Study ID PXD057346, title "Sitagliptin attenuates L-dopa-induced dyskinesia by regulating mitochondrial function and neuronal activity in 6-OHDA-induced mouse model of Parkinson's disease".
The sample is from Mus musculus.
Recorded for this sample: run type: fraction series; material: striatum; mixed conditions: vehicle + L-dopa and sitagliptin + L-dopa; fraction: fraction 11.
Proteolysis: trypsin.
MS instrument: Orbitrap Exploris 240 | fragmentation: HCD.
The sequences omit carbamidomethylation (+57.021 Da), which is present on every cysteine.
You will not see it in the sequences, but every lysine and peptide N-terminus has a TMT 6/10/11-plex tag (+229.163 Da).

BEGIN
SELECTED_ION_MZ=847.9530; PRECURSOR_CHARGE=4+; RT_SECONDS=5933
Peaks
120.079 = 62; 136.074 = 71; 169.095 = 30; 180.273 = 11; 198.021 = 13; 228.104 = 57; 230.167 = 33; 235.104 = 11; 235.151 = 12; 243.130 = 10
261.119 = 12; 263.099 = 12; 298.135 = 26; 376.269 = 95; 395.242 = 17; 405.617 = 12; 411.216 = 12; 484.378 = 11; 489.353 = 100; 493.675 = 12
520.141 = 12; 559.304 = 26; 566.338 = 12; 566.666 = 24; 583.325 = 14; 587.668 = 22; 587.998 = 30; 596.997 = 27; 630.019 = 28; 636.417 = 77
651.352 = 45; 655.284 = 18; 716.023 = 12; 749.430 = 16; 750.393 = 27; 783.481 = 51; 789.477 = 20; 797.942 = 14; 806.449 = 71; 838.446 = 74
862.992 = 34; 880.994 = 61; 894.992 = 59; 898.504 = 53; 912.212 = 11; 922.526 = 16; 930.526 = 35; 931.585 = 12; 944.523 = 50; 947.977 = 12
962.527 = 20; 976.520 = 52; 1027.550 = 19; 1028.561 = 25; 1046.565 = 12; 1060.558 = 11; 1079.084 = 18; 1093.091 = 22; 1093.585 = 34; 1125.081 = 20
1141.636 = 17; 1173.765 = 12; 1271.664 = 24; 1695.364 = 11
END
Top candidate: SKDM(+15.99)IIRGGENIYPAELEDFFLK (90%)
Mods: oxidation on M4
Molecular formula: C146[13C]12H249N32[15N]3O44S
Error: -15.6 ppm
Explained intensity: 53%
Bonds covered: 12 of 22
Neutral mass: 3387.783 Da
Identified fragments: 120.08 (imm(F)) | 136.07 (imm(Y)) | 230.17 (tag ion) | 298.14 (internal-PAE) | 376.27 (y1) | 395.24 (b3^2) | 411.22 (internal-PAEL) | 489.35 (y2) | 559.30 (b11^3) | 597.00 (b12^3) | 636.42 (y3) | 651.35 (b13^3) | 655.28 (internal-PAELED) | 750.39 (b16^3) | 783.48 (y4) | 789.48 (b3) | 838.45 (b11^2) | 894.99 (b12^2) | 898.50 (y5) | 976.52 (b13^2) | 1027.55 (y6) | 1060.56 (b15^2) | 1125.08 (b16^2)